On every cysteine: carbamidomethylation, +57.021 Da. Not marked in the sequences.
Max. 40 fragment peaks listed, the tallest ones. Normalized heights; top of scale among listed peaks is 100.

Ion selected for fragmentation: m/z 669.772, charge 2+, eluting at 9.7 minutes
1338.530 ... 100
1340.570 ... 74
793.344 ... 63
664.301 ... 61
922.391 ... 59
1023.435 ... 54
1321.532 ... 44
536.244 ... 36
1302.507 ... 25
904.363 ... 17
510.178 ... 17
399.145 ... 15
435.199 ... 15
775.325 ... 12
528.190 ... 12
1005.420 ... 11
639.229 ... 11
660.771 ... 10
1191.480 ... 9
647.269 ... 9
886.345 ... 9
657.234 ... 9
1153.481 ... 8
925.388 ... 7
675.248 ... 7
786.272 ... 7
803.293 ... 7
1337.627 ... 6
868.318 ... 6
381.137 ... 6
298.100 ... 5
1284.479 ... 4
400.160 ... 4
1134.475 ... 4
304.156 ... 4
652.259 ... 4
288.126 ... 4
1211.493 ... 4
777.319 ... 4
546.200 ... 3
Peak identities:
304.156	y2 +ER
435.199	y3 +M
536.244	y4 +T
664.301	y5 +Q
793.344	y6 +E
922.391	y7 +E
1023.435	y8 +T
546.200	b5
675.248	b6 +E
803.293	b7 +Q
904.363	b8 +T
647.269	y5-17
775.325	y6-18
1005.420	y8-18
1134.475	y9-18
1191.480	y10-18
298.100	b3-18
399.145	b4-18
528.190	b5-18
657.234	b6-18
786.272	b7-17
886.345	b8-18
660.771	precursor-18^2+
1338.530	precursor
Top candidate: EGETEEQTMER
Assignment confidence: 0.99
Runners-up: -
Modified residues: none
Molecular formula: C51H83N15O25S
Calculated mass: 1337.5405 Da
Share of listed intensity explained: 70%
Bonds covered: 7 of 10
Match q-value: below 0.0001
Protein match: STI1 domain-containing protein (PDIGIT_LOCUS7499, A0A9W4UFL4)
Position in protein: 514-524

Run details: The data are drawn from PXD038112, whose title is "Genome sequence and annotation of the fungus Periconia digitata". Species sampled: Periconia digitata. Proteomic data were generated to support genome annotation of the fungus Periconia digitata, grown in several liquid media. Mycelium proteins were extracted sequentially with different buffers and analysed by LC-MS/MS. Experimental condition: strain: Y3 (CNCM I-4278); material: mycelium. Enzymatic digestion was performed using trypsin. Spectrometer: timsTOF Pro.